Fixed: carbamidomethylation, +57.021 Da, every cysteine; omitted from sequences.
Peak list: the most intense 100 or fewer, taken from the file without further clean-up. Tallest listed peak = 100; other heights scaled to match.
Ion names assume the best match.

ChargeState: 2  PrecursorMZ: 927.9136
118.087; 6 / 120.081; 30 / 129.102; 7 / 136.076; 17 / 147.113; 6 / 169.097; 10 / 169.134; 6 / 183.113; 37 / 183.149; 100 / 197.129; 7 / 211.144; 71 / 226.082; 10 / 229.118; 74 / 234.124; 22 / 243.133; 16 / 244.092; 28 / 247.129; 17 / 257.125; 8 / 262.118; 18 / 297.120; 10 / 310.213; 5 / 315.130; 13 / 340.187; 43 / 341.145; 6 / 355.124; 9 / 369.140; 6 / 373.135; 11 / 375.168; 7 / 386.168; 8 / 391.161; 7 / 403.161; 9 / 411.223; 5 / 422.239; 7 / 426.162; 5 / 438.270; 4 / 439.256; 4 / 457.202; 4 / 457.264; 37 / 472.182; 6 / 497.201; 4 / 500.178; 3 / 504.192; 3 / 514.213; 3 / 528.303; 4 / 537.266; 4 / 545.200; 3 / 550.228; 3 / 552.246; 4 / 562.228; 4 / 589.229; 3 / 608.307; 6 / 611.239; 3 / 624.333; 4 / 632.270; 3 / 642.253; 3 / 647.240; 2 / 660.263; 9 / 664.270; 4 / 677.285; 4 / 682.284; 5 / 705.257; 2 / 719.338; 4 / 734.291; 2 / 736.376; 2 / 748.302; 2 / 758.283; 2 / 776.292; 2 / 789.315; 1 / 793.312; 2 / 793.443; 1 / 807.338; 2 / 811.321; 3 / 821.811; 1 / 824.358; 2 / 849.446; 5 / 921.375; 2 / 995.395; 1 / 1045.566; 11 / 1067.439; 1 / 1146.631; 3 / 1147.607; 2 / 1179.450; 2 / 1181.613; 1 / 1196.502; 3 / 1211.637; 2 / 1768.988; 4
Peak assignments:
y1 +V	118.087
y2 +E	247.129
y4 +PI	457.264
y5 +A	528.303
b3 +AAN	257.125
b4 +E	386.168
b5 +A	457.202
b7 +GY	677.285
b8 +F	824.358
b10 +NE	1067.439
y2-H2O	229.118
y4-H2O	439.256
b4-NH3	369.140
b6-NH3	497.201
b7-NH3	660.263
b8-NH3	807.338
b9-NH3	921.375
b11-NH3	1179.450
ANE-H2O internal	297.120
ANE internal	315.130
PIE internal	340.187
NEE-H2O internal	355.124
NEE internal	373.135
FNE internal	391.161
APIE internal	411.223
imm(F)	120.081
imm(Y)	136.076
Putative IDs: {"AANEAGYFNEEMAPIEV": "99%"}
Formula: C81H119N19O29S
Monoisotopic mass: 1853.8142 Da
Share of listed intensity explained: 40%
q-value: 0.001
Organism: Mus musculus
Neutral mass: 1853.813 Da

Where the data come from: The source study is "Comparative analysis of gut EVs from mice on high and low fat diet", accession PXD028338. Source species: Mus musculus. Recorded for this sample: material: small intestine-derived extracellular vesicles; treatment: high-fat diet; extract: ultracentrifugation and sucrose cushion EV pellet. Digest: trypsin. Acquired on Q Exactive HF.